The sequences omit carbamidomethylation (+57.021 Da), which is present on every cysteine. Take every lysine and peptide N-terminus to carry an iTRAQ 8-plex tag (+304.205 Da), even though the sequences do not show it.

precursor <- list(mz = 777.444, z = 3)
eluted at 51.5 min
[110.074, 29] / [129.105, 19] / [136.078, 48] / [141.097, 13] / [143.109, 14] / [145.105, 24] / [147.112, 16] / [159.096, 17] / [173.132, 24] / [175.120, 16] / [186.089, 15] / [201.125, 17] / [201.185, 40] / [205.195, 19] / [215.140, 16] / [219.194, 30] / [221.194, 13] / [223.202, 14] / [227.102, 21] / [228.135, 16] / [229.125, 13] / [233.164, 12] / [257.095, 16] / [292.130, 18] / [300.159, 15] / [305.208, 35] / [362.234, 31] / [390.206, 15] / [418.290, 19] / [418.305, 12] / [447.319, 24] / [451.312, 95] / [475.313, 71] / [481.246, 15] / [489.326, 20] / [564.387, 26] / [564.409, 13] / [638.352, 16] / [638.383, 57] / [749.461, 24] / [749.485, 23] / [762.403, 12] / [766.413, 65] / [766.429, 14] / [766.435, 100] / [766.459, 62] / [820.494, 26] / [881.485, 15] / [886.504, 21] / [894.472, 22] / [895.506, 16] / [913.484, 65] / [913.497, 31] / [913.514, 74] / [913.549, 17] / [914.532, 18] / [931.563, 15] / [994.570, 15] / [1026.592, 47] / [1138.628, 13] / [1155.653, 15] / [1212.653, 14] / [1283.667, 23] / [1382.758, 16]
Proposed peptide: GIYQFLEGAVQAGQLK
How sure: very high
Other candidates: none
Modifications: only the fixed ones | Share of listed intensity explained: 40% | Protein match: Plectin (PYGM, A0ABI7VTX6) | Species: Felis catus | Order taken from the database: A9-V10, Q11-A12, G13-Q14
Peak annotations:
immonium Y: 136.078
GAV internal: 228.135
b1: 362.234
a2: 447.319
y1: 451.312
b2: 475.313
y2: 564.409
b3: 638.383
y4: 749.485
b4: 766.435
b5-H2O: 895.506
b5: 913.514
y6-NH3: 931.563
b6: 1026.592
b7-NH3: 1138.628
b7: 1155.653
b8: 1212.653
b10: 1382.758

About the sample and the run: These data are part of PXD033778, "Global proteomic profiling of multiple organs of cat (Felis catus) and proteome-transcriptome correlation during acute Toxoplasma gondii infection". organism=Felis catus. Experimental condition: time: 7 days post-infection. Peptides were generated by digestion with trypsin. The instrument used was TripleTOF 5600.